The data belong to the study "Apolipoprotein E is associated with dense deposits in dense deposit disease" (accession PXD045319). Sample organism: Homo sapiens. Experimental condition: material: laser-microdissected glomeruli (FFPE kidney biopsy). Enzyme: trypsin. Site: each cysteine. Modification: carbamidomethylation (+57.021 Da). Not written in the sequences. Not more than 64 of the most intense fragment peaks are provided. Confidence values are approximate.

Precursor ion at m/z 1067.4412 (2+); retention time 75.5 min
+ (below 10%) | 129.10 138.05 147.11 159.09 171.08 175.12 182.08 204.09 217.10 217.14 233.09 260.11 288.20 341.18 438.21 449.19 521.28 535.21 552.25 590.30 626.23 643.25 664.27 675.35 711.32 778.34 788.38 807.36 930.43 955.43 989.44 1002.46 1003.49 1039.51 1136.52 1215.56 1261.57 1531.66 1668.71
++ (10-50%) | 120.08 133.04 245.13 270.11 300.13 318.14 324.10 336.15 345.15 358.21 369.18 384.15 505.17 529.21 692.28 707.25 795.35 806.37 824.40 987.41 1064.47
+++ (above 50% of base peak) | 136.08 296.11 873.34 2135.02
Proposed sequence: FSTMPFLYCNPGDVCYY, probability 0.90
Chemical formula: C98H132N20O28S3 | Calculated monoisotopic mass: 2132.8682 Da | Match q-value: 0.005 | From protein: Collagen alpha-2(IV) chain (COL4A2, P08572) | Location: 1541-1557 | Organism: Homo sapiens | Neutral mass: 2132.868 Da | Peptide ends: one end was not made by the enzyme | Order not fixed by the main ion series: F1-T3, M4-F6, Y8-N10, P11-V14
Assigned peaks:
- 182.08: y1
- 345.15: y2
- 505.17: y3
- 873.34: y7
- 336.15: b3
- 711.32: b6
- 824.40: b7
- 217.10: b2-18
- 318.14: b3-18
- 449.19: b4-18
- 217.14: int. PF-28
- 245.13: int. PF
- 260.11: int. VC
- 270.11: int. PGD
- 296.11: int. YC-28
- 324.10: int. YC
- 358.21: int. PFL
- 369.18: int. PGDV
- 384.15: int. NPGD
- 521.28: int. PFLY
- 529.21: int. PGDVC
- 795.35: int. PFLYCN
- 120.08: imm(F)
- 133.04: imm(C(cam))
- 136.08: imm(Y)